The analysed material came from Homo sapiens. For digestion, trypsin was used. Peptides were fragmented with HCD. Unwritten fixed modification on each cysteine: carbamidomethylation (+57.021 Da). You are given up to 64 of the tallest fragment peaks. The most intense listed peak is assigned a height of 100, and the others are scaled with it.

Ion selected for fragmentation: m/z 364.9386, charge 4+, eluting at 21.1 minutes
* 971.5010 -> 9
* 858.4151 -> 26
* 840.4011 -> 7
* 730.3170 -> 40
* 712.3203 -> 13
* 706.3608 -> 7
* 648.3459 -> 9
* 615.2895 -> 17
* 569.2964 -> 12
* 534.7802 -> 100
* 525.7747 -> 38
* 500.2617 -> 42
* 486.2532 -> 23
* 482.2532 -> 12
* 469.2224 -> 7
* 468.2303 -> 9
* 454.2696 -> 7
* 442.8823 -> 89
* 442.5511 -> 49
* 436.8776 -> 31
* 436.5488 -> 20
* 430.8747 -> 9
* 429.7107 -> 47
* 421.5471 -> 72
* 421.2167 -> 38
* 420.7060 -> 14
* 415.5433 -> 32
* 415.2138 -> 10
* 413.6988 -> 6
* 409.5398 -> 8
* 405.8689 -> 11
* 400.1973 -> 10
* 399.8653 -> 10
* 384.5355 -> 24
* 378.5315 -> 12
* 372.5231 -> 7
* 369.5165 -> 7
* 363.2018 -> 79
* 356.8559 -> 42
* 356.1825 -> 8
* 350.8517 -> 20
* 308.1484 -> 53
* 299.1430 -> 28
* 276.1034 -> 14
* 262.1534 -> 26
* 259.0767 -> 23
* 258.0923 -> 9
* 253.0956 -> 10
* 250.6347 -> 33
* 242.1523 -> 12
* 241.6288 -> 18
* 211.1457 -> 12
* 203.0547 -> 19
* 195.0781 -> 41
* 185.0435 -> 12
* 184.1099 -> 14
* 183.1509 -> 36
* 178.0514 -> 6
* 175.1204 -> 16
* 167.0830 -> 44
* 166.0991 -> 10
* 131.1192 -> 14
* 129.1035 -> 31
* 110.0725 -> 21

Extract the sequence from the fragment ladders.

From precursor m/z 364.9386 and charge 4+, the neutral mass comes to 1455.725 Da.

y-ion series, C-terminus onward, starting at 19.018 (water plus a proton):
y1 175.1204: +156.1026 = R
y2 262.1534: +87.0330 = S
y3 363.2018: +101.0484 = T
y4 500.2617: +137.0599 = H
y5 615.2895: +115.0278 = D
y6 730.3170: +115.0275 = D
y7 858.4151: +128.0981 = K
y8 971.5010: +113.0859 = L/I
Gap from the last y ion to MH+: 485.23 = a gap of unknown composition

Reading, N- to C-terminus: [485.23]LKDDHTSR (unresolved stretches are given as masses). Each L may be isoleucine.

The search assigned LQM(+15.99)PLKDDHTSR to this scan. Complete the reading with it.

The gap of 485.23 is LQM(+15.99)P, calculated 485.231.
Its calculated mass is 1455.714 Da, and the precursor gives 1455.725.

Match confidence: 0.99
Fragment matches:
175.1204 y1
262.1534 y2
363.2018 y3
500.2617 y4
250.6347 y4++
615.2895 y5
308.1484 y5++
730.3170 y6
858.4151 y7
429.7107 y7++
971.5010 y8
486.2532 y8++
534.7802 y9++
356.8559 y9+++
405.8689 y10+++
242.1523 b2
482.2532 y4-H2O
241.6288 y4-H2O++
299.1430 y5-H2O++
840.4011 y7-H2O
420.7060 y7-H2O++
525.7747 y9-H2O++
468.2303 b4-H2O
183.1509 internal-PL-CO
211.1457 internal-PL
253.0956 internal-DH
276.1034 internal-QM(+15.99)
454.2696 internal-PLKD
569.2964 internal-PLKDD
706.3608 internal-PLKDDH
110.0725 imm(H)